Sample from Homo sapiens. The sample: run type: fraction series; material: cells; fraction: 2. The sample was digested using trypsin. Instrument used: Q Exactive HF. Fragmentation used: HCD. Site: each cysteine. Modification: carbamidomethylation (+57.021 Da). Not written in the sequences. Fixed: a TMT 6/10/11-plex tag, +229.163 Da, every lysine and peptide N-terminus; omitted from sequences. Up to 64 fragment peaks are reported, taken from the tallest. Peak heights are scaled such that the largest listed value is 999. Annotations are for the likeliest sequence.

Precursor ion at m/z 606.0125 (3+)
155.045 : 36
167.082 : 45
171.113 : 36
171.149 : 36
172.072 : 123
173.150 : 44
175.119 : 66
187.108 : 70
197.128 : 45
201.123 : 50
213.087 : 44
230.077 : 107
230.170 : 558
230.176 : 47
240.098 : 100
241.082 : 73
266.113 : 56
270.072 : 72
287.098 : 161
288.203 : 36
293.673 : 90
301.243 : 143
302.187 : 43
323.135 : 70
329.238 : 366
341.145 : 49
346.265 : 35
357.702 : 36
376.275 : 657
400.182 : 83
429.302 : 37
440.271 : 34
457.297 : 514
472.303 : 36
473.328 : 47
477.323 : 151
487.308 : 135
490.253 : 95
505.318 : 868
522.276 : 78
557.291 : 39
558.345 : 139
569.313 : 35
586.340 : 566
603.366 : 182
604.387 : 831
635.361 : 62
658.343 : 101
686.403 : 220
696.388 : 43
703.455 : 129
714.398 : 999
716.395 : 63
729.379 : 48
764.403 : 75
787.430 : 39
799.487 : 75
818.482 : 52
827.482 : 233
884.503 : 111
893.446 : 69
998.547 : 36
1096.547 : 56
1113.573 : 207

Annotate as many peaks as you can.
LG internal (171.113); GN internal (172.072); ND internal (230.077); intact tag (230.170); GND internal (287.098); a1 (301.243); b1 (329.238); y1 (376.275); LGND internal (400.182); a2 (429.302); b2-NH3 (440.271); b2 (457.297); y2-H2O (487.308); y2 (505.318); a3 (558.345); b3-NH3 (569.313); b3 (586.340); y3 (604.387); a4 (686.403); b4-H2O (696.388); y4 (703.455); b4 (714.398); a5 (799.487); y5 (818.482); b5 (827.482); b6 (884.503); b7 (998.547); b8-NH3 (1096.547); b8 (1113.573)

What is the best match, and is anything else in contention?
VQEQLGNDVVEK, 0.99
Probably mixed in: MEPAASSQAAVEELR [z=3] - y1 (175.119); y2 (288.203); b2 (490.253); b4 (658.343); y6 (716.395); b5 (729.379); y7 (787.430)